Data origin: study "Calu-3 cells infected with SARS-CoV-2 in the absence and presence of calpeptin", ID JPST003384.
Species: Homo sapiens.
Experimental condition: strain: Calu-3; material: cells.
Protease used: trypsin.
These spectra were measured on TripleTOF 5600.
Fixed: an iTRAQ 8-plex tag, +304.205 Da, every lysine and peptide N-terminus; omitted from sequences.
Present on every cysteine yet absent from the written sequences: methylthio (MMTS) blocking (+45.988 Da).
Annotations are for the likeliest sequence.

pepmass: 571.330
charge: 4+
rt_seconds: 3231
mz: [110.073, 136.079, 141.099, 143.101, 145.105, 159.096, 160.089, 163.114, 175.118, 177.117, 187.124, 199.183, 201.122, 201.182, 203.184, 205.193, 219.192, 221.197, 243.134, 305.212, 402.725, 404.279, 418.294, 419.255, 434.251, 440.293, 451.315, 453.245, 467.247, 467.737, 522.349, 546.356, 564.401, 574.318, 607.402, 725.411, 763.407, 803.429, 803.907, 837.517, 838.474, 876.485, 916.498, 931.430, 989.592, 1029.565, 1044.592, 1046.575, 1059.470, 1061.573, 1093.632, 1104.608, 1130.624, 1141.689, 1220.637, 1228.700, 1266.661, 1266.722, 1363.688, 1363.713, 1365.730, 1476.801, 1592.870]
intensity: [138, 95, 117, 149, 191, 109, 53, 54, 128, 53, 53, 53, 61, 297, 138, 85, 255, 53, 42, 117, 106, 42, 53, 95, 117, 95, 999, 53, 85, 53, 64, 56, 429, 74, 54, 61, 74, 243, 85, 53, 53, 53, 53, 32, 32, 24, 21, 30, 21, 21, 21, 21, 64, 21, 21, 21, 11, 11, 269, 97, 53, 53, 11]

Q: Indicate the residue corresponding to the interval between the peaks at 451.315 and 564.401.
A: Here the gap is 113.086, a match for leucine or isoleucine (L/I) with its residue mass of 113.084.

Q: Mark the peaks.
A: 305.212 [cleaved tag]; 402.725 [b4^2+]; 434.251 [b1]; 451.315 [y1]; 467.247 [b5^2+]; 564.401 [y2]; 574.318 [b7^2+]; 803.429 [b11^2+]; 838.474 [y12-NH3^2+]; 916.498 [b13^2+]; 1029.565 [b6-NH3]; 1046.575 [b6]; 1363.713 [b9]; 1476.801 [b10]

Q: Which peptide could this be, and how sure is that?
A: ERVDELTTDLEILK - 99%